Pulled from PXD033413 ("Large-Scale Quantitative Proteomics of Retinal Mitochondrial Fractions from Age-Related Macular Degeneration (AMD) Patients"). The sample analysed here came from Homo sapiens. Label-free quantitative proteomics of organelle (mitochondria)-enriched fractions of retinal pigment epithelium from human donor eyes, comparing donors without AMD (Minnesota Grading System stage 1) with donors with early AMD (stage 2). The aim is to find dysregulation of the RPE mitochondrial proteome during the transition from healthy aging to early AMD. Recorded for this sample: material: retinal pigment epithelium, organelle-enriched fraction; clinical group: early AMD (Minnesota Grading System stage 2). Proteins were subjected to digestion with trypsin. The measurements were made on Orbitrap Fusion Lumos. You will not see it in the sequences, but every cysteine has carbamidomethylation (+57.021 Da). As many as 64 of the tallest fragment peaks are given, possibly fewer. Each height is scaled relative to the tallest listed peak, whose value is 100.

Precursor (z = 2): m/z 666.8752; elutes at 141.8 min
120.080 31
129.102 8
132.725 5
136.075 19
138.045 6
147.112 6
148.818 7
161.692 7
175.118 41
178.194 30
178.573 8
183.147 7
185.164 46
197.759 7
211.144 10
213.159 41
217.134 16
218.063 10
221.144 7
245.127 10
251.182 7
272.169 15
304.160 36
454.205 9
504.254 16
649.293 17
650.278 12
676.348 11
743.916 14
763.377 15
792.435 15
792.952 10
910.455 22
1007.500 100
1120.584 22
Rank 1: IVLPFSFAWPR [very high]
PTMs: none; Chemical formula: C68H97N15O13; Calculated monoisotopic mass: 1331.7390 Da; Error: -2.4 ppm; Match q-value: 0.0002; Stretches of unproven order: I1-V2, F7-W9
Matched peaks: {"y_8": 1007.500, "a_2": 185.164, "b_2": 213.159, "y_1": 175.118, "Imm-F": 120.080, "y_9": 1120.584, "y_7": 910.455, "y_8++": 504.254, "internal PF-CO": 217.134, "y_6": 763.377, "y_2": 272.169, "y_5": 676.348, "internal LP": 211.144, "internal PF": 245.127, "internal LP-CO": 183.147}